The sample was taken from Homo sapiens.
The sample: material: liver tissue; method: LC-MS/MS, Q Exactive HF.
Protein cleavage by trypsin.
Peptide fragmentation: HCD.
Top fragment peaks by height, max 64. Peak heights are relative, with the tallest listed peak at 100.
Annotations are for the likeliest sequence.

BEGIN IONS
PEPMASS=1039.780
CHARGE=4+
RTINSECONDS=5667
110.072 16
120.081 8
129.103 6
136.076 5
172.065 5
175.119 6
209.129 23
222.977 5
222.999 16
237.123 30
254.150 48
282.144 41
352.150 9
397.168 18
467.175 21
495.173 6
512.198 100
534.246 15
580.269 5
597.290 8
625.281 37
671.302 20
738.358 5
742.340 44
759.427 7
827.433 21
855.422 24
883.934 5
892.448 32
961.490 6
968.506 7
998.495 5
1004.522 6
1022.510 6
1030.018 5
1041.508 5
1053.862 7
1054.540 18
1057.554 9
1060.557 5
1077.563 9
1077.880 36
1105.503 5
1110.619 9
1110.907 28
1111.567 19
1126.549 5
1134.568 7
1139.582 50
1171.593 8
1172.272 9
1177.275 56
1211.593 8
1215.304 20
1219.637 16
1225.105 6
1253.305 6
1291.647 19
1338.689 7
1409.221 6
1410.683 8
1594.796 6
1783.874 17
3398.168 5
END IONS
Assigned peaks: y1 +R at 175.119, y4 +C[Carbamidomethyl]QA at 534.246, y5 +H at 671.302, y6 +A at 742.340, y7 +I at 855.422, y8 +L at 968.506, y10 +NE at 1211.593, y12 +AQ at 1410.683, y15 +PYL at 1783.874, y15 2+ at 892.448, y18 2+ +EC[Carbamidomethyl]H at 1105.503, y27 3+ at 1053.862, y28 3+ +A at 1077.563, y30 3+ +SV at 1139.582, y31 3+ +L at 1177.275, y33 3+ +DI at 1253.305, y34 3+ +D at 1291.647, b25 2+ at 1409.221, b28 2+ +QNE at 1594.796, y10-H2O 2+ at 597.290, y15-NH3 2+ at 883.934, Imm-H at 110.072, Imm-Y at 136.076
Putative peptide: [Acetyl]-QIDDILSVASVRPAVLQVEC[Carbamidomethyl]HPYLAQNELIAHC[Carbamidomethyl]QAR, probability 90%
Modifications: acetylation on the N-terminus, carbamidomethylation on C20 and carbamidomethylation on C33 | Calculated mass: 4155.0994 Da | Intensity explained: 37% | From protein: Aldo-keto reductase family 1 member A1 (AKR1A1, P14550) | Observed mass: 4155.091 Da